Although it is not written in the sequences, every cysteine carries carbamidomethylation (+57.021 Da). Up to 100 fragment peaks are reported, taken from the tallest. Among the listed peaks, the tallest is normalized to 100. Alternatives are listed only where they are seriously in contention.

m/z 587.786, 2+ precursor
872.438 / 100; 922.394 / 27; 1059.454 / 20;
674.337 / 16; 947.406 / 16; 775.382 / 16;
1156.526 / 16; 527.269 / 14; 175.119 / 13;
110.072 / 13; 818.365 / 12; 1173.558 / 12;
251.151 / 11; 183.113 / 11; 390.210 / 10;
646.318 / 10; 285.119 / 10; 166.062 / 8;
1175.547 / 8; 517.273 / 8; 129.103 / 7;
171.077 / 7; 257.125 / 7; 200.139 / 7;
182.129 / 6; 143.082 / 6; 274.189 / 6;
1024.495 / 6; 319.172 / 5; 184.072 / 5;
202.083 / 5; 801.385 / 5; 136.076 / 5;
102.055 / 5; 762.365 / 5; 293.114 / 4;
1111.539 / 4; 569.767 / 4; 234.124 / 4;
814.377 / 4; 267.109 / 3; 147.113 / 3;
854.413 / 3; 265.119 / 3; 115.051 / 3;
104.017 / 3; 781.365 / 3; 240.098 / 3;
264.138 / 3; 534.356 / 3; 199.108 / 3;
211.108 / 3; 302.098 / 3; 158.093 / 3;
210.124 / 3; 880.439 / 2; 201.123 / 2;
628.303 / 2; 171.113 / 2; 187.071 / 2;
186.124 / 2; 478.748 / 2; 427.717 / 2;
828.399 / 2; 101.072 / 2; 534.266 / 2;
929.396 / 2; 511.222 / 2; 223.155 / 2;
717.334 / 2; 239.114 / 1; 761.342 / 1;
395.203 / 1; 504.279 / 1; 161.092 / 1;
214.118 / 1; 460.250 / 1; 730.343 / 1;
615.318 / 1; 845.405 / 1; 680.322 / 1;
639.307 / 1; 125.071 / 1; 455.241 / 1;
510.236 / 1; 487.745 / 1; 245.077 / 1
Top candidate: GGSTPTFHAGSR - confident
Modifications: none | Elemental formula: C49H75N17O17 | Share of listed intensity explained: 39% | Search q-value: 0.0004 | Taxon: Trypanosoma brucei | Neutral mass: 1173.557 Da
Identified fragments: 110.072 (immonium H), 115.051 (b2), 158.093 (y1-NH3), 175.119 (y1), 184.072 (b3-H2O), 202.083 (b3), 285.119 (b4-H2O), 319.172 (y3), 390.210 (y4), 427.717 (y8-H2O++), 527.269 (y5), 674.337 (y6), 775.382 (y7), 872.438 (y8)

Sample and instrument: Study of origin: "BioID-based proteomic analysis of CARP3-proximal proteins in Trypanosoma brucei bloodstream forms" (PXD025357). organism=Trypanosoma brucei. Sample conditions: material: cells; time: bloodstream form. Proteins were digested with trypsin. Note that the instrument was Q Exactive. The software merged each recognised isotope cluster into one peak at charge 1.